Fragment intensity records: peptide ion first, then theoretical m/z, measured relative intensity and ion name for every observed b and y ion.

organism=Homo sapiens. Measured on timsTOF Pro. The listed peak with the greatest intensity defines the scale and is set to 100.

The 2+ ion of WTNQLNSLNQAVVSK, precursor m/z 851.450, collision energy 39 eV
432.282 (41) y4, 530.236 (89) b4, 757.363 (74) b6,
844.395 (100) b7, 858.504 (71) y8, 945.536 (10) y9,
1059.579 (76) y10, 1071.522 (30) b9, 1172.663 (76) y11

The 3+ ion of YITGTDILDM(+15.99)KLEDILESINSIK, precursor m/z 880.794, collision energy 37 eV
461.272 (42) y4, 536.271 (55) b5, 574.356 (46) y5,
651.298 (61) b6, 661.388 (49) y6, 755.379 (75) b13^2+,
764.383 (76) b7, 790.430 (57) y7, 812.892 (67) b14^2+,
869.434 (54) b15^2+, 877.467 (100) b8, 882.458 (68) y15^2+,
903.515 (41) y8, 1016.599 (47) y9, 1053.056 (98) y18^2+,
1131.626 (27) y10, 1132.091 (82) y20^2+, 1139.529 (74) b10,
1182.614 (60) y21^2+, 1624.777 (8) b14

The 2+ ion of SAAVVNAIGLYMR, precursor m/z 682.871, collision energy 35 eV
230.114 (33) b3, 329.182 (91) b4, 428.250 (78) b5,
469.223 (64) y3, 542.293 (57) b6, 582.307 (64) y4,
639.328 (36) y5, 752.412 (51) y6, 823.449 (74) y7,
937.492 (100) y8, 1036.561 (66) y9, 1135.629 (69) y10

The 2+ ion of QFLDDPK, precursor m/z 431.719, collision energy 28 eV
244.166 (100) y2, 359.193 (61) y3, 474.219 (57) y4,
504.245 (50) b4, 587.304 (83) y5, 734.372 (75) y6

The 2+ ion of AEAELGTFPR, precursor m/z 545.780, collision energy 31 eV
401.167 (44) b4, 419.240 (55) y3, 520.288 (14) y4,
577.309 (48) y5, 690.393 (100) y6, 819.436 (42) y7,
890.473 (77) y8

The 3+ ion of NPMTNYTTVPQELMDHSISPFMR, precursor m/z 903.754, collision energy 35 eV
343.143 (97) b3, 558.234 (22) b5, 721.297 (53) b6,
750.397 (60) y6, 822.345 (57) b7, 844.400 (62) y14^2+,
893.934 (89) y15^2+, 944.458 (84) y16^2+, 994.982 (100) y17^2+,
1022.461 (33) b9, 1089.515 (33) y9, 1133.535 (57) y19^2+,
1184.059 (91) y20^2+, 1220.555 (37) y10

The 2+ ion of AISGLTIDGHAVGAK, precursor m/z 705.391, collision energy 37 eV
218.150 (6) y2, 272.160 (7) b3, 275.171 (11) y3,
329.182 (24) b4, 374.240 (21) y4, 442.266 (11) b5,
445.277 (35) y5, 543.314 (15) b6, 582.336 (9) y6,
639.357 (29) y7, 656.398 (4) b7, 754.384 (100) y8,
771.425 (6) b8, 828.446 (6) b9, 867.468 (49) y9,
965.505 (3) b10, 968.516 (78) y10, 1036.542 (4) b11,
1081.600 (17) y11, 1135.611 (7) b12, 1138.621 (12) y12,
1192.632 (6) b13, 1225.654 (33) y13, 1263.669 (2) b14,
1338.738 (3) y14

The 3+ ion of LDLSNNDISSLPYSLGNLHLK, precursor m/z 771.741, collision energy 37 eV
429.234 (18) b4, 571.322 (62) y10^2+, 627.864 (64) y11^2+,
681.404 (69) y6, 771.438 (100) y14^2+, 772.347 (38) b7,
794.488 (41) y7, 881.520 (35) y8, 885.431 (52) b8,
986.510 (67) y18^2+, 1044.584 (17) y9, 1141.636 (22) y10,
1172.579 (13) b11, 1341.753 (31) y12